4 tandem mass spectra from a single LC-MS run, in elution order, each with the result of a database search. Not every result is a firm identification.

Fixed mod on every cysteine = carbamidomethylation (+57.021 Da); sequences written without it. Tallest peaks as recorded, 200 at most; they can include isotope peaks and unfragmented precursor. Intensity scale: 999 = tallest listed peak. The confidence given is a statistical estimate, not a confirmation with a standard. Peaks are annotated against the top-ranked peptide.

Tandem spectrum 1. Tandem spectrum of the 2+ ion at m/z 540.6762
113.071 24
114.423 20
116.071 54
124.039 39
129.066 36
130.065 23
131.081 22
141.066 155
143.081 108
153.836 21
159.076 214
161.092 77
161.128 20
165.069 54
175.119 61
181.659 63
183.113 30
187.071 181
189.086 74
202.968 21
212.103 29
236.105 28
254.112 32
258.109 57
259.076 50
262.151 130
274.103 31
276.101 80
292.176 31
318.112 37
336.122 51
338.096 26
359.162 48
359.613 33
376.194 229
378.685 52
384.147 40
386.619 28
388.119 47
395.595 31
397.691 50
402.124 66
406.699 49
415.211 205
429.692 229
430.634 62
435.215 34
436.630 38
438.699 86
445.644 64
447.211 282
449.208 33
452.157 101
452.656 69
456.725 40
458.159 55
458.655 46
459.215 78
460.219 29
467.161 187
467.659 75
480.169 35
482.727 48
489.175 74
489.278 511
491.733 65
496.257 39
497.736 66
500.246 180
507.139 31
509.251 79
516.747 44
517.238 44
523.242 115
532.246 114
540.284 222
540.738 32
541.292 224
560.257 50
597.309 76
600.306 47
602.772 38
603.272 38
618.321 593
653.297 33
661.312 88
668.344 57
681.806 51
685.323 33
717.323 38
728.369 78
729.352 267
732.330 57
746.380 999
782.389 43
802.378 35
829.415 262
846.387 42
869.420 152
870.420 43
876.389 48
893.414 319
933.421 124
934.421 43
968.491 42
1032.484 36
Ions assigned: nothing assigned
Call: unassigned
Some peaks fit a peptide that may have been co-isolated: GEAGTGDVSNATTHM(ox)R [z=3] - y_1 175.12, b_2 187.07, b_3 258.11, y_3 459.22, y_4 560.26, y_5 661.31, y_7 846.39, y_8 933.42, y_9 1032.48

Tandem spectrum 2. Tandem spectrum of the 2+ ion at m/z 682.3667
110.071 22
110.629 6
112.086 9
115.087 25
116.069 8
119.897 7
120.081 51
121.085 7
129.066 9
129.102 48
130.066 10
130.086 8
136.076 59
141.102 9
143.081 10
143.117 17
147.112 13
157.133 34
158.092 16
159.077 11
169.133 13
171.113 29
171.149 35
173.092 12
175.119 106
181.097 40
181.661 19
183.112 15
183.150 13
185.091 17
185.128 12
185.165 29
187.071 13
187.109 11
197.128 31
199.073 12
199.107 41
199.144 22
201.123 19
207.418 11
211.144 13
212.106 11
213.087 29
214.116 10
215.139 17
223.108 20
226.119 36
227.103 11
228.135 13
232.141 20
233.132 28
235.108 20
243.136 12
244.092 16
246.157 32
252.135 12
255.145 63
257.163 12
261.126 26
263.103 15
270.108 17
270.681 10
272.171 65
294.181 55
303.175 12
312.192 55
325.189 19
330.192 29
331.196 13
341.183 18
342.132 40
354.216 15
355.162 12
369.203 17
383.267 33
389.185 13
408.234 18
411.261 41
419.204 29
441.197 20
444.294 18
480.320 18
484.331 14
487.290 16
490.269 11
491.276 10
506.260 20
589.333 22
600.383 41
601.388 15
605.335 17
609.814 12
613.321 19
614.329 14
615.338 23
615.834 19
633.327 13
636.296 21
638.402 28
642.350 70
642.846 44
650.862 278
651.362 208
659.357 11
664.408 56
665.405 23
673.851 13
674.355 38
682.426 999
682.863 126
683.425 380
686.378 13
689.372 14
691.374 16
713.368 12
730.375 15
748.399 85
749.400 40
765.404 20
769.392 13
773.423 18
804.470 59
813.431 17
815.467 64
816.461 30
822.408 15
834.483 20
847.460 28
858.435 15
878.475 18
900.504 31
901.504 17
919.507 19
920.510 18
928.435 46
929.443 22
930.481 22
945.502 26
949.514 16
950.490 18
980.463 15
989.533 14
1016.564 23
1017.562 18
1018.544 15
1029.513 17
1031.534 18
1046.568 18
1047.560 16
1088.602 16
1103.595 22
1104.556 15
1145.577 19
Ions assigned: nothing assigned
Call: unidentified
Some peaks fit a peptide that may have been co-isolated: DPEVVQAYNTDPLVHHGR [z=3] - y_1 175.12, b_2 213.09, y_2 232.14, b_3 342.13, b_4 441.20, y_4 506.26, y_7 815.47, y_9 1031.53, y_10 1145.58

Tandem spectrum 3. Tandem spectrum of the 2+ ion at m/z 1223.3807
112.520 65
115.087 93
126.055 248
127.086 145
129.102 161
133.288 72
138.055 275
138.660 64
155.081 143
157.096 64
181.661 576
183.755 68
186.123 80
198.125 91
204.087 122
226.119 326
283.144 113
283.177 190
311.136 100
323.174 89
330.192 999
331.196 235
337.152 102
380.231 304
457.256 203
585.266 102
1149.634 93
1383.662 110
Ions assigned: nothing assigned
Call: no reliable match

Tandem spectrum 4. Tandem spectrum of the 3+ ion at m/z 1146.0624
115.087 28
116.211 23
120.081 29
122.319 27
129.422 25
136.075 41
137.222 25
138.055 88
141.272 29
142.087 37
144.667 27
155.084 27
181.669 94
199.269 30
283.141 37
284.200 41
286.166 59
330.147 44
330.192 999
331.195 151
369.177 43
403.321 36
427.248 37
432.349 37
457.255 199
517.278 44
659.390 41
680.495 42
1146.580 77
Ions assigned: nothing assigned
Call: not identified

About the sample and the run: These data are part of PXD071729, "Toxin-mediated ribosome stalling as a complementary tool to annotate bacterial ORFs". Sample from Mycobacterium tuberculosis H37Rv. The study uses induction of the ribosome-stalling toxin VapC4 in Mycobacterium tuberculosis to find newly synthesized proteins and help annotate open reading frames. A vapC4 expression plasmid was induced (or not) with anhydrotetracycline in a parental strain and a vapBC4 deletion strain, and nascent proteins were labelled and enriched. The peptides come from proteins digested with trypsin. Instrument of acquisition: Orbitrap Eclipse.